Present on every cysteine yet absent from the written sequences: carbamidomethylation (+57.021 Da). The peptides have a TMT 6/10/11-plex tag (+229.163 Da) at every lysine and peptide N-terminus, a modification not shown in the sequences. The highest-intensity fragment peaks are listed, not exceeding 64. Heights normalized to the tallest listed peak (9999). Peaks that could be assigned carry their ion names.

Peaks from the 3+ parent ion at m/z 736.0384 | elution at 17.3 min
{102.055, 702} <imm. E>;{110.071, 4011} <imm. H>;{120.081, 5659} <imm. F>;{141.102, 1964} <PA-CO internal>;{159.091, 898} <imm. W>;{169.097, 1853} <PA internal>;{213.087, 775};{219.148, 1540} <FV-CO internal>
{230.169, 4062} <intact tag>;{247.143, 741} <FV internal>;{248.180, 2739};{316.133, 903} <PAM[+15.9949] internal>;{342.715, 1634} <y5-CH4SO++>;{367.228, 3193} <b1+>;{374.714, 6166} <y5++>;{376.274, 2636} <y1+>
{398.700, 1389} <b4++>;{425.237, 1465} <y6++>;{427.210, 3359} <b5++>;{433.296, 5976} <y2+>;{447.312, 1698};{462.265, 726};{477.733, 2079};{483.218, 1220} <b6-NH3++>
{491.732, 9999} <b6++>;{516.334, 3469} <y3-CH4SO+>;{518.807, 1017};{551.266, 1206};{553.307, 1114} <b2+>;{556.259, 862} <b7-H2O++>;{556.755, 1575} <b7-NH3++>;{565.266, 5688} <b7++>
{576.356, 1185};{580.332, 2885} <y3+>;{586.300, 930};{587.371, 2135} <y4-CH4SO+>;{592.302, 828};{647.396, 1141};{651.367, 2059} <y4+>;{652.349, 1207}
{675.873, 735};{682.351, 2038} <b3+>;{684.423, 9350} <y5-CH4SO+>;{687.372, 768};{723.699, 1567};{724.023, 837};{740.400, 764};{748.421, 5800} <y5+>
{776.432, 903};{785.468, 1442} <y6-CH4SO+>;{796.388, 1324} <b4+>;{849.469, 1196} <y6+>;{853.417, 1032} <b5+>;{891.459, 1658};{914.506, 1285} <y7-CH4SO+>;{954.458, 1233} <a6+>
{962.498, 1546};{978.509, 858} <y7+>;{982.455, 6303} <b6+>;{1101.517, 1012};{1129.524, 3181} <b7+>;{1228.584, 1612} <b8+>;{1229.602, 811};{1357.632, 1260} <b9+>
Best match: HWENGEFVETPAM[+15.9949]GK, 99%
Monoisotopic mass: 2205.0930 Da
Mass error: +0.2 ppm
Bond coverage: 14 of 14
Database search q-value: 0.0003

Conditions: The biological material was derived from Qipengyuania flava. Cells lysed in 8 M urea with sonication, reduced, alkylated and digested with trypsin; TMT labelled; high-pH reversed-phase fractionation into 18 fractions; nanoLC-MS/MS on a Q Exactive Plus with an EASY-nLC 1000. Experimental condition: strain: 21-3; genome: CP032228; material: cells; genotype: wild type; medium: 2216E marine broth in artificial seawater. Protease: trypsin. Fragmentation: HCD; instrument: Q Exactive Plus.